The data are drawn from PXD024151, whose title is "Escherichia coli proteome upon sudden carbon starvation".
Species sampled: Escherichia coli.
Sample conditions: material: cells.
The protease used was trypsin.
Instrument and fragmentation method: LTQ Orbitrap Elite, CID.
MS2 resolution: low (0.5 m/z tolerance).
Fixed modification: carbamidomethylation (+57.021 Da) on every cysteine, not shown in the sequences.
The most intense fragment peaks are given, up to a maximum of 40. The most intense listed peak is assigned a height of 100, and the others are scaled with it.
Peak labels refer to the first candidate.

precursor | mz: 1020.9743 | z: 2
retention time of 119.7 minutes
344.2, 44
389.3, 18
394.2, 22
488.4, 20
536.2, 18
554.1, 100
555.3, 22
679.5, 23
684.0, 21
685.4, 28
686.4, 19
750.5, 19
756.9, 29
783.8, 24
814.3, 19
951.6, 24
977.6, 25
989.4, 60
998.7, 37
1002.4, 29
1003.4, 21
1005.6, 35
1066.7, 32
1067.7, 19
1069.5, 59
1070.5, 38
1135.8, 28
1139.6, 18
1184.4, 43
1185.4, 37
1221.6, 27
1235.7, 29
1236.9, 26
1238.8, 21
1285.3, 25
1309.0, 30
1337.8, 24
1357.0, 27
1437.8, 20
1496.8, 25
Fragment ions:
389.3 y3
488.4 y4
536.2 b5-H2O
554.1 b5
555.3 b5 isotope
685.4 b6
750.5 y6
998.7 y8
1069.5 y9
1070.5 y9 isotope
1184.4 y10
1185.4 y10 isotope
1285.3 y11
First choice: [Gln->pyro-Glu]-QVIDDMATDATM[Oxidation]FDVNKK
Chance of being right: 99%
Could also be: none
Chemical formula: C86H137N21O32S2
Matched intensity: 39%
Bond coverage: 9 of 17
Source protein: Uncharacterized lipoprotein YdcL (ydcL, P64452)
Protein's organism: Escherichia coli
Precursor neutral mass: 2039.934 Da
Order not fixed by the main ion series: Q1-D5, T11-M12, F13-D14, N16-K18